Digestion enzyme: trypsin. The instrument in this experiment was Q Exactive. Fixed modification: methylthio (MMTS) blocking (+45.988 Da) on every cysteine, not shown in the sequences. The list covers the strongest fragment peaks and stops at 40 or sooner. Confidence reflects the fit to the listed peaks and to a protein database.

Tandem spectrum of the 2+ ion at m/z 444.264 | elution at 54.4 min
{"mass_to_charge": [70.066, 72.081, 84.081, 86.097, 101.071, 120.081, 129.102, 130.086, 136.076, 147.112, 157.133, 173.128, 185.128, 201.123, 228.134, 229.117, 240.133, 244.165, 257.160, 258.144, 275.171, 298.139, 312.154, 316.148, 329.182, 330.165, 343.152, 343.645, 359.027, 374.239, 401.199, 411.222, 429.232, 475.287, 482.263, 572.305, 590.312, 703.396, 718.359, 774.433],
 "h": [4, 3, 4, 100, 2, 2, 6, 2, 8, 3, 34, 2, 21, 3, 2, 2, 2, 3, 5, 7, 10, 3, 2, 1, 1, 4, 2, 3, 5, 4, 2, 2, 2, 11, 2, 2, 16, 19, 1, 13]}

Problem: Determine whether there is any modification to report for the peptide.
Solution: None.

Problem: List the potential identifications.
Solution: LAIDTVQK (firm)

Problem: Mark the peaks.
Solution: 147.112 -> y1, 275.171 -> y2, 374.239 -> y3, 475.287 -> y4, 590.312 -> y5, 703.396 -> y6, 774.433 -> y7, 185.128 -> b2, 129.102 -> y1-H2O, 130.086 -> y1-NH3, 257.160 -> y2-H2O, 258.144 -> y2-NH3, 572.305 -> y5-H2O, 157.133 -> a2, 173.128 -> TV-CO internal, 201.123 -> TV internal, 228.134 -> VQ internal, 229.117 -> ID internal, 298.139 -> DTV-H2O internal, 312.154 -> IDT-H2O internal, 316.148 -> DTV internal, 329.182 -> TVQ internal, 330.165 -> IDT internal, 401.199 -> AIDT internal, 429.232 -> IDTV internal, 72.081 -> immonium V, 84.081 -> immonium K-NH3, 86.097 -> immonium L/I, 101.071 -> immonium Q

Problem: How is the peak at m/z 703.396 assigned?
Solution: m/z 703.396, ion y6, the last 6 residues (IDTVQK), charge 1+.